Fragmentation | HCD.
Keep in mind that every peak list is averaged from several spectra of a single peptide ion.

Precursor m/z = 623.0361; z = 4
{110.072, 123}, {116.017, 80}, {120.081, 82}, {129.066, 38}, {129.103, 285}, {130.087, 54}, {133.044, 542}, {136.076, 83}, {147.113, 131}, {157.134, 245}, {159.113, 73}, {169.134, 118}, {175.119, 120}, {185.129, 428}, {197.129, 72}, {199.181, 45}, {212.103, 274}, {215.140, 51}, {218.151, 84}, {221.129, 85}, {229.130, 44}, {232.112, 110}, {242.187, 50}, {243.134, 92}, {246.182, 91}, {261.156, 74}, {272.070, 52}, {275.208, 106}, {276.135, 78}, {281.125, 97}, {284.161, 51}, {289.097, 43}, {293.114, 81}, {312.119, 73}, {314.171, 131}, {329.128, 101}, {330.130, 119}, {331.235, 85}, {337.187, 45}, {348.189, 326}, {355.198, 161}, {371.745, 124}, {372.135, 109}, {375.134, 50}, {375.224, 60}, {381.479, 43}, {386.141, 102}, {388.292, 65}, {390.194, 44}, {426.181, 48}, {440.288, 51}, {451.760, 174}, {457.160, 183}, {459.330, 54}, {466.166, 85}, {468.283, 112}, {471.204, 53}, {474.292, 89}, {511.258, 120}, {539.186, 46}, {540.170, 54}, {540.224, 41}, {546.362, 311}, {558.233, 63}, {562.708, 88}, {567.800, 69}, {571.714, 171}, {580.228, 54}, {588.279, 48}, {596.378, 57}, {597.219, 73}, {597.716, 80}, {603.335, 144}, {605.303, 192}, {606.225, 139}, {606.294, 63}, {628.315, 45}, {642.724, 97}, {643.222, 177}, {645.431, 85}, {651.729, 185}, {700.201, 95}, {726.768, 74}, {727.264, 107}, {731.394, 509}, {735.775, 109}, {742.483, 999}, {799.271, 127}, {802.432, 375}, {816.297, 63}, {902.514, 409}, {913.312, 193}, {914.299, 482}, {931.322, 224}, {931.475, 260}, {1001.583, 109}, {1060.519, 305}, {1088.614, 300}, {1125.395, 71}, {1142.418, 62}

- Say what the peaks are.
  742.483 is y7 | 133.044 is immonium C(cam) | 914.299 is b7-NH3 | 185.129 is internal AL | 902.514 is y8 | 546.362 is y5 | 1088.614 is y10 | 129.103 is y1-H2O | 212.103 is internal PN | 157.134 is internal AL-CO | 931.322 is b7 | 913.312 is b7-H2O | 651.729 is b10^2+ | 457.160 is b7-H2O^2+ | 643.222 is b10-NH3^2+ | 451.760 is y8^2+ | 571.714 is b9^2+ | 355.198 is internal PVSA | 147.113 is y1 | 799.271 is b6-NH3 | 371.745 is y7^2+ | 110.072 is immonium H | 169.134 is internal PV-CO | 468.283 is internal PVSAL | 1001.583 is y9 | 372.135 is internal PNC[Carbamidomethyl] | 735.775 is b12-H2O^2+ | 275.208 is y2 | 642.724 is b10-H2O^2+ | 700.201 is b5-NH3 | 562.708 is b9-H2O^2+ | 466.166 is b7^2+ | 645.431 is y6 | 197.129 is internal PV | 1125.395 is b9-NH3 | 388.292 is y3 | 816.297 is b6 | 558.233 is internal PNC[Carbamidomethyl]VS | 1142.418 is b9 | 596.378 is internal PVSALK | 130.087 is y1-NH3 | 540.170 is b4-NH3 | 459.330 is y4 | 471.204 is internal PNC[Carbamidomethyl]V | 272.070 is b2-NH3 | 284.161 is internal PVS | 375.134 is internal C[Carbamidomethyl]VD | 242.187 is internal LK | 539.186 is b4-H2O | 289.097 is b2

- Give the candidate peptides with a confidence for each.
  QC[Carbamidomethyl]MHC[Carbamidomethyl]VDPNC[Carbamidomethyl]VSVC[Carbamidomethyl]PVSALKK
Conf.: secure

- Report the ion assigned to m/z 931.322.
  m/z 931.322 represents b7, namely the first 7 residues (QCMHCVD), charge 1+.

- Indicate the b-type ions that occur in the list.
  b2, b6, b7, b9 and b10.

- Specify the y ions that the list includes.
  y1, y2, y3, y4, y5, y6, y7, y8, y9 and y10.